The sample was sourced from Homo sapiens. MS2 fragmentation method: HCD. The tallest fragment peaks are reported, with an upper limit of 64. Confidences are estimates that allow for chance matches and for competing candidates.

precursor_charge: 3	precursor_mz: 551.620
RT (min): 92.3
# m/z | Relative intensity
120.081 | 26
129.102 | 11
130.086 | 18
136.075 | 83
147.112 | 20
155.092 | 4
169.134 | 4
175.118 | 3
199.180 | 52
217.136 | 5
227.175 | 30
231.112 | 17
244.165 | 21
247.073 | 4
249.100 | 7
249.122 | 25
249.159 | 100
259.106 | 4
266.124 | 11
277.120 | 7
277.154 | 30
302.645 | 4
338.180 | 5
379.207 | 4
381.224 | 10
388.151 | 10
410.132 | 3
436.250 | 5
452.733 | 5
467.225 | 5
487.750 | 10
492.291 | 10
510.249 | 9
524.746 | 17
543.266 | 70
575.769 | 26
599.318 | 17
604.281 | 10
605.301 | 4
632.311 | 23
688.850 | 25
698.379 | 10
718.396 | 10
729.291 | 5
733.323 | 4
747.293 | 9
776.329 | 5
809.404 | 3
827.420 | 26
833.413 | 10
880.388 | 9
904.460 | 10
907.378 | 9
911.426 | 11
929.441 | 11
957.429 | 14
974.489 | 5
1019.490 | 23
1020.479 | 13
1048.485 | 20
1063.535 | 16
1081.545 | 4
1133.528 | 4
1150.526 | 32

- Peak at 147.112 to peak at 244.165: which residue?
  With a residue mass of 97.053, proline (P) matches the gap of 97.053.

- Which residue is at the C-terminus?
  K, that is, lysine.

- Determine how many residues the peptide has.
  14 residues.

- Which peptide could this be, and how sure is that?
  YIIIMDADLSHHPK (0.99)

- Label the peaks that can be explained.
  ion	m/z
a2	249.159
Y immonium	136.075
internal II-CO	199.180
y10	1150.526
b2	277.154
internal II	227.175
y10 2+	575.769
y12 2+	688.850
y9	1019.490
y11 2+	632.311
y2	244.165
y1	147.112
y1-NH3	130.086
y1-H2O	129.102
y6	718.396
y3	381.224
y8	904.460
y9 2+	510.249
y8 2+	452.733
internal MD	247.073
Another precursor seems to contribute: HQLILPAFEHEYR [z=3] - y1 175.118, b2 266.124, y2 338.180, b3 379.207, y3 467.225, b4 492.291, y4 604.281, y5 733.323, y6 880.388, y8 1048.485